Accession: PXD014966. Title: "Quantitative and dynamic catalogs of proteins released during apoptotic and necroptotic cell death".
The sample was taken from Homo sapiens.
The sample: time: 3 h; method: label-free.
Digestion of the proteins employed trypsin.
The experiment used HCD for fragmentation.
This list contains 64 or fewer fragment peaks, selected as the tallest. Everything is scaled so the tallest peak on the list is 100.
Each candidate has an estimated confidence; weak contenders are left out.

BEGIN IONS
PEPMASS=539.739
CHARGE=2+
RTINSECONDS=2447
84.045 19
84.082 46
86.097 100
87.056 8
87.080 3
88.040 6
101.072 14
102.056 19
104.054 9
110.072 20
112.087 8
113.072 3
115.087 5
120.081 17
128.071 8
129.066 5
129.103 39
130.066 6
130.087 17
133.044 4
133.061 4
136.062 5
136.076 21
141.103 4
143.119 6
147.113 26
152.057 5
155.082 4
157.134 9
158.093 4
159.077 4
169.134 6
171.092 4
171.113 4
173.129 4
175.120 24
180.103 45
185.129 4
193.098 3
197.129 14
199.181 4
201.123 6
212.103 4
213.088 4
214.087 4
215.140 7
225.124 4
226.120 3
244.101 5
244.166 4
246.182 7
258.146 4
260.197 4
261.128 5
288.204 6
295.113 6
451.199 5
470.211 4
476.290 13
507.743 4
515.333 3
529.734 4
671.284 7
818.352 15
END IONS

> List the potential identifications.
LM[Oxidation]FSNC[Carbamidomethyl]YK, probability 98%

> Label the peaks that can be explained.
- 84.082: imm(K-17)
- 86.097: imm(L/I)
- 87.056: imm(N)
- 104.054: imm(M)
- 120.081: imm(F)
- 129.103: y1-18
- 130.087: y1-17
- 133.044: imm(C(cam))
- 136.076: imm(Y)
- 147.113: y1
- 197.129: b2-64
- 261.128: b2
- 470.211: y3
- 507.743: prec-64^2
- 671.284: y5
- 818.352: y6

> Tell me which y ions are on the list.
y1, y3, y5 and y6.

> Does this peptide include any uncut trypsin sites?
No.